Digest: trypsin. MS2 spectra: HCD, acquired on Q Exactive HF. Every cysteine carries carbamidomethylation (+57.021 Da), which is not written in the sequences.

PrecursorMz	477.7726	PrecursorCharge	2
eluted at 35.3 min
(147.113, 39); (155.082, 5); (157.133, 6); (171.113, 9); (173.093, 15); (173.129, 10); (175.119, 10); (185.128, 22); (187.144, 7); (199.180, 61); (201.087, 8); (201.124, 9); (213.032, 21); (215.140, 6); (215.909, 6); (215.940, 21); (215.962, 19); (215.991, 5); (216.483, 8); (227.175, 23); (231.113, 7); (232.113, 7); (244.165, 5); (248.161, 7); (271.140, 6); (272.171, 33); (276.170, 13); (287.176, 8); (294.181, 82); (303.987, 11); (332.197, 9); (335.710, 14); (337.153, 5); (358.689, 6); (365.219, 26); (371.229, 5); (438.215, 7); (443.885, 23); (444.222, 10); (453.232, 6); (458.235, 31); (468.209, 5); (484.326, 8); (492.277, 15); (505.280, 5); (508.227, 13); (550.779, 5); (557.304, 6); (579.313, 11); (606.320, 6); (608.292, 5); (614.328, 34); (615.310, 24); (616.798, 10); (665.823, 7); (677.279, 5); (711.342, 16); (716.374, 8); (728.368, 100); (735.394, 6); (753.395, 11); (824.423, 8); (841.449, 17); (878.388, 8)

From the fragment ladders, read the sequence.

Given a precursor m/z of 477.7726 and a charge of 2+, the neutral mass equals 953.531 Da.

y series (read from the C-terminus; start 19.018, water plus a proton):
y1 175.119: +156.101 = R
y2 272.171: +97.052 = P
y? 458.235: +186.064 = perhaps W, or A + D, or E + G (order unknown)
y? 557.304: +99.069 = V
y? 614.328: +57.024 = G
y? 728.368: +114.040 = N
y? 841.449: +113.081 = L/I
MH+ exceeds the last y ion by 113.09, corresponding to L/I

Together the steps give LLNGV[186.064 Da]PR, with each open stretch written as its mass. Any L could be I.

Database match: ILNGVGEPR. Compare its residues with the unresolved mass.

GE accounts for the 186.064 gap (calc. 186.064).
Its calculated mass is 953.529 Da, and the precursor gives 953.531.

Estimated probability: 99%
Ions assigned:
ion	m/z
y1 +R	175.119
y2 +P	272.171
y4 +GE	458.235
y5 +V	557.304
y6 +G	614.328
y7 +N	728.368
y8 +L	841.449
b2 +IL	227.175
y7-NH3	711.342
y8-NH3	824.423
a2	199.180
internal NGV	271.140